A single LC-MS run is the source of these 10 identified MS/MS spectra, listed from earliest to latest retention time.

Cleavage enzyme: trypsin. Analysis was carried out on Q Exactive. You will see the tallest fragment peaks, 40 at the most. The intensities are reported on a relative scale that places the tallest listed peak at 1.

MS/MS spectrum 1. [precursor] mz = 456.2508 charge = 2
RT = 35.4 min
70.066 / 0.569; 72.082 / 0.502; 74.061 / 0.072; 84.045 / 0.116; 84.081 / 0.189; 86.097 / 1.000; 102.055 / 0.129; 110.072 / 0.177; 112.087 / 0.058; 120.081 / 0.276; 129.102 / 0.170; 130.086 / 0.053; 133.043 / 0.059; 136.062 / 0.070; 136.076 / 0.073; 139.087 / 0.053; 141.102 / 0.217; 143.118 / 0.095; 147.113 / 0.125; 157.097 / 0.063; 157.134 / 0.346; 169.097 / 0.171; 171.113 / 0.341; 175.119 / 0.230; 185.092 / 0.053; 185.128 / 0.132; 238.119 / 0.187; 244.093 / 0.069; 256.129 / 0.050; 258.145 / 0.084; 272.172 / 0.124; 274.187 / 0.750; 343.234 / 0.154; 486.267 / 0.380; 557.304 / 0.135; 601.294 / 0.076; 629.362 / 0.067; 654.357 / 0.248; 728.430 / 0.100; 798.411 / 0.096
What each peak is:
y_1	175.119
y_2	274.187
y_4	486.267
y_5	557.304
y_6	654.357
y_8	798.411
b_2	171.113
b_3	258.145
a_2	143.118
internal PA-CO	141.102
internal SP-CO	157.097
internal PA	169.097
internal SP	185.092
internal SPA-H2O	238.119
internal SPA	256.129
imm P	70.066
imm V	72.082
imm L/I	86.097
imm R-NH3	112.087
Leading candidate: LGSPAPDVR
Certainty: 99%
Runners-up: none
Intensity explained: 67%

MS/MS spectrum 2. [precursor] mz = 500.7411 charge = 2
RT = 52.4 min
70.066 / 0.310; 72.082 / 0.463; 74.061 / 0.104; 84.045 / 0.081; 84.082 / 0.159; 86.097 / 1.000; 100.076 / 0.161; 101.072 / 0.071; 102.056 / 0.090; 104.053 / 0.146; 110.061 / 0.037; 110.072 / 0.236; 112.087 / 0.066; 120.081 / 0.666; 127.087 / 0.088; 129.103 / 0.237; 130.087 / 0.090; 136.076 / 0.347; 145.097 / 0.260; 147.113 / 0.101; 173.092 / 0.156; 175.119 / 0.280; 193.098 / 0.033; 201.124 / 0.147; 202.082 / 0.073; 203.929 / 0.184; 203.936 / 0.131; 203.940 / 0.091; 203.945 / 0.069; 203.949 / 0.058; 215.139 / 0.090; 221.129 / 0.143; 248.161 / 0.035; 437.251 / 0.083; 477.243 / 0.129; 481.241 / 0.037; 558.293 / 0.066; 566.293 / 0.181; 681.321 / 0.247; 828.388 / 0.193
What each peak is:
y_1	175.119
y_3	437.251
y_4	566.293
y_5	681.321
y_6	828.388
b_2	173.092
a_2	145.097
imm V	72.082
imm T	74.061
imm E-H2O	84.045
imm E	102.056
imm R-NH3	112.087
imm F	120.081
imm Y	136.076
Leading candidate: ATFDEYVR
Certainty: 99%
Runners-up: none
Intensity explained: 45%

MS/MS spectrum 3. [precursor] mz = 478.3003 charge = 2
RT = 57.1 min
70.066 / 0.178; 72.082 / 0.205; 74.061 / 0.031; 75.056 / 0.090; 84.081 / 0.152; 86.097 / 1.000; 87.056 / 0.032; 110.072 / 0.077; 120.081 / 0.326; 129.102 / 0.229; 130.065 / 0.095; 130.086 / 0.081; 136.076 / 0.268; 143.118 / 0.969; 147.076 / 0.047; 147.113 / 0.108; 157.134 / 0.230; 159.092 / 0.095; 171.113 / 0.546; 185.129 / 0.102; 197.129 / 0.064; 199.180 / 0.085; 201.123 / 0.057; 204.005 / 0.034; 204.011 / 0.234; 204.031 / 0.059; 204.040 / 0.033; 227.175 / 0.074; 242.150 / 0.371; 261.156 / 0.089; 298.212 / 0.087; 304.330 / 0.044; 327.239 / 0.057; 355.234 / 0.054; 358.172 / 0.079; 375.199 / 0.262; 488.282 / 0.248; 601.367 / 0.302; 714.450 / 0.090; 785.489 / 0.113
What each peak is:
y_1	147.113
y_2	261.156
y_3	375.199
y_4	488.282
y_5	601.367
y_6	714.450
y_7	785.489
b_2	171.113
b_3	242.150
b_4	355.234
y_1-H2O	129.102
y_1-NH3	130.086
y_3-NH3	358.172
a_2	143.118
a_4	327.239
internal IA-CO	157.134
internal IA	185.129
internal II-CO	199.180
internal II	227.175
internal IAI	298.212
imm K-NH3	84.081
imm L/I	86.097
imm N	87.056
Leading candidate: GIAIIINNK
Certainty: 99%
Runners-up: none
Intensity explained: 73%

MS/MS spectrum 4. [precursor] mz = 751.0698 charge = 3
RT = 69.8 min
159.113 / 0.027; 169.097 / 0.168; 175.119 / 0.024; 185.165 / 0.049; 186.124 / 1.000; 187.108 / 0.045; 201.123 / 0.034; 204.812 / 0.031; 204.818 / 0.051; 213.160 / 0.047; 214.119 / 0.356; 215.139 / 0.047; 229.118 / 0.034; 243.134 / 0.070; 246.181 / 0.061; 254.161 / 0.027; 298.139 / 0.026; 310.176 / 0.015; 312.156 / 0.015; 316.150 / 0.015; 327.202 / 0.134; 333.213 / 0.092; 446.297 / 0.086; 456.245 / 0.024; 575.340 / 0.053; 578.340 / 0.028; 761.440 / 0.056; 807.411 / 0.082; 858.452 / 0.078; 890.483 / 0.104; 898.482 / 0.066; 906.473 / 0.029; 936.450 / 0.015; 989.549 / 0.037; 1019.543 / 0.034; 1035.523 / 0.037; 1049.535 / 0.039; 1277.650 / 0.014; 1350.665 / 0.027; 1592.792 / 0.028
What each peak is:
y_2	246.181
y_3	333.213
y_4	446.297
y_5	575.340
y_7	761.440
y_8	890.483
y_9	989.549
y_16 2+	898.482
y_18 2+	1019.543
b_2	214.119
b_3	327.202
b_4	456.245
y_4-NH3 2+	215.139
b_3-NH3	310.176
a_2	186.124
internal SV-CO	159.113
internal SV-H2O	169.097
internal VL-CO	185.165
internal SV	187.108
internal LS	201.123
internal VL	213.160
internal VE	229.118
internal LE	243.134
internal PR	254.161
internal VES-H2O	298.139
internal VES	316.150
internal PRPVQ	578.340
Leading candidate: NVLEPRPVQNDVESVELSVK
Certainty: 99%
Runners-up: none
Intensity explained: 85%

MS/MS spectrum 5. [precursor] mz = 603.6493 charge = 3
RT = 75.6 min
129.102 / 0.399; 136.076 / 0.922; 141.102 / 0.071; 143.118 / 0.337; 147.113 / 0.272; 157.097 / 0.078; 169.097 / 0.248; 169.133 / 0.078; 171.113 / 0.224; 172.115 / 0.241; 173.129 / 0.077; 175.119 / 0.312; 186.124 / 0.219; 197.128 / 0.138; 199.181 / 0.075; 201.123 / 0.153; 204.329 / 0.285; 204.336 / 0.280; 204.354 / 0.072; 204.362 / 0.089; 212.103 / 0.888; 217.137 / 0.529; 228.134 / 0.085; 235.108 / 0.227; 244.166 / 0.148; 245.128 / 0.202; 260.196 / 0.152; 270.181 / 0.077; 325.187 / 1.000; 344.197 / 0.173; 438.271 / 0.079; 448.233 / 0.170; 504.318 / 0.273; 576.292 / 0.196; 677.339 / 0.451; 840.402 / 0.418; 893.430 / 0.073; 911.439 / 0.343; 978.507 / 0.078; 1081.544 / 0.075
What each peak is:
y_1	175.119
y_3	448.233
y_4	576.292
y_5	677.339
y_6	840.402
y_7	911.439
y_9	1081.544
y_7-H2O	893.430
a_2	186.124
internal LVG	270.181
imm Y	136.076
Leading candidate: VNNTSLVGLAYTQC(+57.02)LR
Certainty: 90%
Runners-up: none
Intensity explained: 32%

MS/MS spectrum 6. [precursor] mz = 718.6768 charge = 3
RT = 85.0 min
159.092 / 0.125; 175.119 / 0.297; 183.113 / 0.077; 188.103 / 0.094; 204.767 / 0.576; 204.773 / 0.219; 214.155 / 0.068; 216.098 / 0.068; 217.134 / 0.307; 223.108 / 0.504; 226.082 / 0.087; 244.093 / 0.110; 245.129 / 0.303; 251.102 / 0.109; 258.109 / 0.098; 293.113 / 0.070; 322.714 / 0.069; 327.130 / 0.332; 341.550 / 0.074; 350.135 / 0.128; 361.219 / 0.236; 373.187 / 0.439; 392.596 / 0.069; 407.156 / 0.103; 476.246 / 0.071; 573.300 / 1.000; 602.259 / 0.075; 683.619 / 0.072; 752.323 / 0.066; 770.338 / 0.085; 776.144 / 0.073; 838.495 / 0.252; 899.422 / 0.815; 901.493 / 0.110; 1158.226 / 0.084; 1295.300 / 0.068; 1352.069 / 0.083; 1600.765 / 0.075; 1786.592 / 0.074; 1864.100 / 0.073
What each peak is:
y_1	175.119
y_3	361.219
y_4	476.246
y_5	573.300
y_8	899.422
b_2	251.102
b_6	770.338
b_6-H2O	752.323
a_2	223.108
internal EN-CO	216.098
internal PF-CO	217.134
internal EN-H2O	226.082
internal EN	244.093
internal PF	245.129
internal YE	293.113
internal PND	327.130
internal PFQ	373.187
internal YEN	407.156
Leading candidate: SYYENLPFQLPNDPDVSR
Certainty: 90%
Runners-up: none
Intensity explained: 66%

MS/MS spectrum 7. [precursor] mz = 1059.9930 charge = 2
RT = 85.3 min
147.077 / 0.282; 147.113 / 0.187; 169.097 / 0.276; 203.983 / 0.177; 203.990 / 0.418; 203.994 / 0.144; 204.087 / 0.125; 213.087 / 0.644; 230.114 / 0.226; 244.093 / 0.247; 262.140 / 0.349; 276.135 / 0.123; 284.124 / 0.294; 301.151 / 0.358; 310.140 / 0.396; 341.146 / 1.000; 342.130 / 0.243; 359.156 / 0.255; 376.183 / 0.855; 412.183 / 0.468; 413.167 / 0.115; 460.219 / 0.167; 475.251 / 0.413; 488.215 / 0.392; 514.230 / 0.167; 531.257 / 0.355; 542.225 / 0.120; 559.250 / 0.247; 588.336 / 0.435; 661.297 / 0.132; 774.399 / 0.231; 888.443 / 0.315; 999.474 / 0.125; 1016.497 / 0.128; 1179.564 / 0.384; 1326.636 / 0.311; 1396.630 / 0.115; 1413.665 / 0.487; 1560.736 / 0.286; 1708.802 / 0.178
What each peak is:
y_1	147.113
y_2	262.140
y_3	376.183
y_4	475.251
y_5	588.336
y_7	774.399
y_8	888.443
y_9	1016.497
y_10	1179.564
y_11	1326.636
y_12	1413.665
y_13	1560.736
b_2	169.097
b_3	284.124
b_4	412.183
b_5	559.250
y_3-NH3	359.156
y_9-NH3	999.474
y_12-NH3	1396.630
b_5-NH3	542.225
a_5	531.257
internal PD	213.087
internal DQ	244.093
internal QF	276.135
internal PDQ	341.146
internal PDQF	488.215
Leading candidate: APDQFFSFYQNGELVNDK
Certainty: 99%
Runners-up: none
Intensity explained: 74%

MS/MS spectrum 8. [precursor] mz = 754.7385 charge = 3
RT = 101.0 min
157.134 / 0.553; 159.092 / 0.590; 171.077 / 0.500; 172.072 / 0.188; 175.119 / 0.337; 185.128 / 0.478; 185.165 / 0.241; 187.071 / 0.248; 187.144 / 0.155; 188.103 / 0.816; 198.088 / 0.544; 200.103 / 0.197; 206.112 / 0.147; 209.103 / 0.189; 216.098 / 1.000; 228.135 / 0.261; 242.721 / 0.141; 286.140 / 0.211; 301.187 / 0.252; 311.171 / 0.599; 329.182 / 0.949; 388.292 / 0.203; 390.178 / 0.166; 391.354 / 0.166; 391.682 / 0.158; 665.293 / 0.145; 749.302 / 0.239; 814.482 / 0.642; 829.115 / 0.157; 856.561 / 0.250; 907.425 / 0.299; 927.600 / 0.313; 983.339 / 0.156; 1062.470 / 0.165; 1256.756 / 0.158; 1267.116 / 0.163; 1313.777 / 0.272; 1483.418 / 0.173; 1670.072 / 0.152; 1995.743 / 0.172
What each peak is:
y_3	388.292
y_8	856.561
y_9	927.600
y_12	1256.756
y_13	1313.777
b_2	216.098
b_3	329.182
b_2-H2O	198.088
b_3-H2O	311.171
a_2	188.103
a_3	301.187
internal LA-CO	157.134
internal LA	185.128
internal VQ	228.135
Leading candidate: NTLVGSDDFGDTLAAVQGLLKK
Certainty: 90%
Runners-up: none
Intensity explained: 52%

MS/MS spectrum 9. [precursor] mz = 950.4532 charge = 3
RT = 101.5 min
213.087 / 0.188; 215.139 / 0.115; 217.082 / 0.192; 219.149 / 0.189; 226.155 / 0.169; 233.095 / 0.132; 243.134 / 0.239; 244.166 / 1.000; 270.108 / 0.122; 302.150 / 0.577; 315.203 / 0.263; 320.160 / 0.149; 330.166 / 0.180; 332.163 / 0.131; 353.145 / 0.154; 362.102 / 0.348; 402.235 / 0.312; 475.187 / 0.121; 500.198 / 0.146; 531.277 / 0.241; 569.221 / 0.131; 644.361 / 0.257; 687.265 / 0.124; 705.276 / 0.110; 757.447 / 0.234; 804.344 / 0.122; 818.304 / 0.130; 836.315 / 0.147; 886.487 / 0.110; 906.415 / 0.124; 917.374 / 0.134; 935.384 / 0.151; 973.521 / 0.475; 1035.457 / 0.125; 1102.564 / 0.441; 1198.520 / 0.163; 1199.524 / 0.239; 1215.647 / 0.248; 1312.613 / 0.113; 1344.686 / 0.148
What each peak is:
y_2	244.166
y_3	315.203
y_4	402.235
y_5	531.277
y_6	644.361
y_7	757.447
y_8	886.487
y_9	973.521
y_10	1102.564
y_11	1215.647
y_12	1344.686
b_3	362.102
b_4	475.187
b_6	705.276
b_7	836.315
b_8	935.384
y_2-H2O	226.155
b_6-H2O	687.265
b_7-H2O	818.304
b_8-H2O	917.374
internal PD	213.087
internal LE-CO	215.139
internal ES	217.082
internal TM	233.095
internal LE	243.134
internal PDG	270.108
internal LES	330.166
internal TMV	332.163
internal PDGTE	500.198
Leading candidate: MDDLETMVISPDGTELESEIIESAPK
Certainty: 99%
Runners-up: none
Intensity explained: 76%

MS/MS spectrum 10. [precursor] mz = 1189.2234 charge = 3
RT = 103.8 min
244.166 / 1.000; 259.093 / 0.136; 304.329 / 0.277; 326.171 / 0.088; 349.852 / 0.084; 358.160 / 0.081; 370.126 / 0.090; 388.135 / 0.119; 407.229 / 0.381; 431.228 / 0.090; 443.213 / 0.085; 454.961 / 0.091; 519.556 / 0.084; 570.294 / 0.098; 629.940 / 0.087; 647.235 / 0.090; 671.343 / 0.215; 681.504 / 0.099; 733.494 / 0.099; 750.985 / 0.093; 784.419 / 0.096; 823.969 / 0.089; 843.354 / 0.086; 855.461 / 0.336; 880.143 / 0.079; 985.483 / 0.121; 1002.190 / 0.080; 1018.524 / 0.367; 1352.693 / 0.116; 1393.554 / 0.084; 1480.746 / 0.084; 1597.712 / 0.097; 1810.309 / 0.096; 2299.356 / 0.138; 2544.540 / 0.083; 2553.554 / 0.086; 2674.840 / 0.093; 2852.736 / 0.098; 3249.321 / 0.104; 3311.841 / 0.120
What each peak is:
y_2	244.166
y_3	407.229
y_4	570.294
y_5	671.343
y_7	855.461
y_8	1018.524
y_12	1480.746
b_9	985.483
internal EE	259.093
internal PVE	326.171
internal DEL	358.160
internal EEE-H2O	370.126
internal EEE	388.135
internal EVVD	443.213
Leading candidate: VEVVDELNSPVEC(+57.02)EVEEEEYGIYAITYYPK
Certainty: 90%
Runners-up: none
Intensity explained: 55%